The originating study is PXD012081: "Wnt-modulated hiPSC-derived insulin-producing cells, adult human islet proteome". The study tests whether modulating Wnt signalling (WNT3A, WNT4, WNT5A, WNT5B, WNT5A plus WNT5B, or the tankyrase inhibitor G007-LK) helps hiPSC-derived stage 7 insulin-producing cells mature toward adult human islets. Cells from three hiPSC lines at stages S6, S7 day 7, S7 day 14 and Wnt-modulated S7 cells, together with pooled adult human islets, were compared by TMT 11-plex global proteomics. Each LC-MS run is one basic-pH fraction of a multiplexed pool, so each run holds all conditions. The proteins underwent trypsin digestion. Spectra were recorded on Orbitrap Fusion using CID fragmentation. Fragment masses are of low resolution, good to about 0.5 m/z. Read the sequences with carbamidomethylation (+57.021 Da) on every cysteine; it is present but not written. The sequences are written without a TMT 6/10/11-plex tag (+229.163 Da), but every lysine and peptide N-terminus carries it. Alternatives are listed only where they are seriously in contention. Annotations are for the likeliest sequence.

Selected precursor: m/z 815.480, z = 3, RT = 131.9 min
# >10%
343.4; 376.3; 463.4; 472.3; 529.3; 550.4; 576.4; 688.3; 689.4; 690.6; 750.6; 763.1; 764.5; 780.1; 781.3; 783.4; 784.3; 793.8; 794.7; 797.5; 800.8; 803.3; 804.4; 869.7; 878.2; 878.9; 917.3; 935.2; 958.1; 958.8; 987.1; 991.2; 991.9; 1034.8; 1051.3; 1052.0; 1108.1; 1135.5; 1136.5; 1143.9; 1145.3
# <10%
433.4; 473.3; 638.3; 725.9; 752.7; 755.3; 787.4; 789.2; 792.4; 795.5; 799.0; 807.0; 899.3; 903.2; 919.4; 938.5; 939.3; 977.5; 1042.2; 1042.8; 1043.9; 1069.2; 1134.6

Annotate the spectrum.
376.3 y(1) +K, 463.4 y(2) +S, 576.4 y(3) +I, 689.4 y(4) +L, 804.4 y(5) +D, 688.3 y(8)++ +TKL, 958.8 y(13)++, 987.1 y(14)++ +G, 1052.0 y(15)++ +E, 343.4 b(1) +L, 472.3 b(2) +E, 529.3 b(3) +G, 764.5 b(10)++, 878.2 b(12)++ +LD, 935.2 b(13)++ +L, 991.9 b(14)++ +I, 787.4 y(5)-NH3, 755.3 b(10)-H2O++, 473.3 b(2) 13C, 690.6 y(4) 13C

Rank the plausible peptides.
LEGPGEQETKLDLISK
Posterior probability: 99%
Next best: none

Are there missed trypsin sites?
1 missed: after K10.

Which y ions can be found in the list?
y1, y2, y3, y4, y5, y8, y13, y14 and y15.

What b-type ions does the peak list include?
b1, b2, b3, b10, b12, b13 and b14.